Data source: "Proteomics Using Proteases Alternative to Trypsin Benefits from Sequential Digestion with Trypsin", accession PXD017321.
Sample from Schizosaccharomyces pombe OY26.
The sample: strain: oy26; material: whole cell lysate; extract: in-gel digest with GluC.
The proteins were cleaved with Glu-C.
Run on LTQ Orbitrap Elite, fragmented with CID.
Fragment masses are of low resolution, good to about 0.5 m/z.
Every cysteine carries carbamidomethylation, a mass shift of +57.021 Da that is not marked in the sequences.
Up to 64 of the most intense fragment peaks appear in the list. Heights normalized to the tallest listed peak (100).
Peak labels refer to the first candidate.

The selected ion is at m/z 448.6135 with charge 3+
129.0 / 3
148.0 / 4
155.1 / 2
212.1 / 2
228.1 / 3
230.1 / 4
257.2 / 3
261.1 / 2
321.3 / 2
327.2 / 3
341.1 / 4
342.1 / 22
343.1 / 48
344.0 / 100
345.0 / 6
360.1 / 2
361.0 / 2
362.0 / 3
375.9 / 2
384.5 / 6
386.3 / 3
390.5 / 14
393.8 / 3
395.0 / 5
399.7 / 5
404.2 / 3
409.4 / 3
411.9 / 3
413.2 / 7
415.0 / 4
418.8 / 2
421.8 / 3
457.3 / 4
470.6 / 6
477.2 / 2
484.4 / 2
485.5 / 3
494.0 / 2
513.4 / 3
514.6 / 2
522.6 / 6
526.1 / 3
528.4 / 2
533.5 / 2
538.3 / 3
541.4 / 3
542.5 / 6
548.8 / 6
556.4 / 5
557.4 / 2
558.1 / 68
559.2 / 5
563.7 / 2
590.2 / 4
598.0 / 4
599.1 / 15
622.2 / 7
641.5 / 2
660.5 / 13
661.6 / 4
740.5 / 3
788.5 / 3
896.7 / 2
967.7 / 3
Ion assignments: 148.0 [y1], 230.1 [b2], 261.1 [y2], 343.1 [b7++], 395.0 [y7++], 494.0 [y9++], 522.6 [y10++], 542.5 [b11++], 556.4 [b6], 557.4 [b6 isotope], 558.1 [y11++], 599.1 [b12++], 660.5 [y6], 661.6 [y6 isotope], 788.5 [y7]
Best hit: TKAGVVKGKTLLE
Posterior probability: 99%
Lower-ranked matches: none close
PTMs: none | Elemental formula: C60H110N16O18 | Monoisotopic mass: 1342.8184 Da | Error: +0.2 ppm | Explained intensity: 39% | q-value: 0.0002 | Neutral mass: 1342.819 Da